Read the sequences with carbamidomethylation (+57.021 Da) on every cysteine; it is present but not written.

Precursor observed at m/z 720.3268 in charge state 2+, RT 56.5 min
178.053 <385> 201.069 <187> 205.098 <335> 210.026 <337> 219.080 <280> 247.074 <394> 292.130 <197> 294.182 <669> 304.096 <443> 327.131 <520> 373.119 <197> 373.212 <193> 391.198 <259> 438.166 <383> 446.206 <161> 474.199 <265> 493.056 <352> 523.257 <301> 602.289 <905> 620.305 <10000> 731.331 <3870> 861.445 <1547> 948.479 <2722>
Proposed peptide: MDGSTSIQPNDFK
Match probability: 99%
Modifications: none | Formula: C60H94N16O23S | Intensity explained: 90% | Source protein: Collagen alpha-6(VI) chain (COL6A6, A6NMZ7) | Taxon: Homo sapiens | Cleavage: one end was not made by the enzyme | Order not fixed by the main ion series: M1-D2, S4-T5, I7-Q8, N10-D11, F12-K13
Annotation:
178.053 <385>[unassigned] 201.069 <187>[unassigned] 205.098 <335>[unassigned] 210.026 <337>[unassigned] 219.080 <280>[a2] 247.074 <394>[b2] 292.130 <197>[unassigned] 294.182 <669>[y2] 304.096 <443>[b3] 327.131 <520>[PND internal] 373.119 <197>[b4-H2O] 373.212 <193>[unassigned] 391.198 <259>[y3-H2O] 438.166 <383>[unassigned] 446.206 <161>[unassigned] 474.199 <265>[PNDF internal] 493.056 <352>[unassigned] 523.257 <301>[y4] 602.289 <905>[y5-H2O] 620.305 <10000>[y5] 731.331 <3870>[y6-NH3] 861.445 <1547>[y7] 948.479 <2722>[y8]

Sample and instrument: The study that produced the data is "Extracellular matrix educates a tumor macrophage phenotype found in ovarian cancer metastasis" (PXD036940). The sample was obtained from Homo sapiens. Sample details: clinical group: ovarian cancer metastasis; extract: ECM enrichment, urea solubilization, trypsin digest. Proteolysis: trypsin. The instrument in this experiment was Q Exactive.